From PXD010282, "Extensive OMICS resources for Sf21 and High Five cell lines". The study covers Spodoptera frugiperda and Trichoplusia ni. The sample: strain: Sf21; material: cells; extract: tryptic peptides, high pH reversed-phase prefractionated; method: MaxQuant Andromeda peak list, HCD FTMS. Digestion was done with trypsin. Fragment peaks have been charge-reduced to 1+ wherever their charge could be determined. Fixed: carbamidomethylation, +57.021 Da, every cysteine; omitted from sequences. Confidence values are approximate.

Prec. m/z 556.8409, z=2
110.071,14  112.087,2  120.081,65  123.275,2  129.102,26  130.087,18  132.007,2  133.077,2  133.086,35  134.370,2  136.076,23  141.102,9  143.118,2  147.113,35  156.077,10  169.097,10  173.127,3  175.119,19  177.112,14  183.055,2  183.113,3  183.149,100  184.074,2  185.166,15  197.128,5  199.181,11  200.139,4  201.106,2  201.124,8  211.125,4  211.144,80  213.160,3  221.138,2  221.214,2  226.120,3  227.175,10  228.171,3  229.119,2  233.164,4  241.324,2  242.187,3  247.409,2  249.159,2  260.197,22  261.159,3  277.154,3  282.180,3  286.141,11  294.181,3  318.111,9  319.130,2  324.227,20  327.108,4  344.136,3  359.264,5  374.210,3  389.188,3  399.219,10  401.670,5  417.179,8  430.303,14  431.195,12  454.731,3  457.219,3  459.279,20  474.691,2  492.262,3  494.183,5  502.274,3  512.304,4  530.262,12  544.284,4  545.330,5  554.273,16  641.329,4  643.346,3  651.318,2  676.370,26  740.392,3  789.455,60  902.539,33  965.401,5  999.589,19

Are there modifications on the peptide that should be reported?
None.

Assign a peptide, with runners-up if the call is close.
1) LPLLMDAVLK: 99%

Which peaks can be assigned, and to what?
183.149 -> a(2) | 211.144 -> b(2) | 789.455 -> y(7) | 147.113 -> y(1) | 902.539 -> y(8) | 129.102 -> y(1)-H2O | 676.370 -> y(6) | 260.197 -> y(2) | 324.227 -> b(3) | 999.589 -> y(9) | 130.087 -> y(1)-NH3 | 185.166 -> internal VL-CO | 430.303 -> y(4) | 431.195 -> internal LMDA | 199.181 -> internal LL-CO | 286.141 -> internal DAV | 227.175 -> internal LL | 318.111 -> internal MDA | 417.179 -> internal MDAV | 545.330 -> y(5) | 359.264 -> y(3) | 641.329 -> internal PLLMDA | 213.160 -> internal VL | 242.187 -> y(2)-H2O